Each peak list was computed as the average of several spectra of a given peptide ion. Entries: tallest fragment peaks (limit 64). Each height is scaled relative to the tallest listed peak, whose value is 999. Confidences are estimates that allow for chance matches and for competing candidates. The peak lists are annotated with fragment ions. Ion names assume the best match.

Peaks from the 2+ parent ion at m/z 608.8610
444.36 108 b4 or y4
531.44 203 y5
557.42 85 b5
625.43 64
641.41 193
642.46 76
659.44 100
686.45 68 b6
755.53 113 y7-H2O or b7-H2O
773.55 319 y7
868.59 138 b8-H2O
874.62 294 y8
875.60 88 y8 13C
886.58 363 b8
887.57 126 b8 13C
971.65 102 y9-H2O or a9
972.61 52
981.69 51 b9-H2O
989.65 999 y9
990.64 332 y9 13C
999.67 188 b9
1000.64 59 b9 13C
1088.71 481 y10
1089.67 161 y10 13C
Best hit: KVDTIESLIAK, almost certain
Molecular formula: C54H97N13O18; Calculated monoisotopic mass: 1215.7075 Da; Bond coverage: 8 of 10

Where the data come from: The sample under study is from Zea mays. Fragmentation used: HCD. The fragment scans are low resolution (about ±0.5 m/z).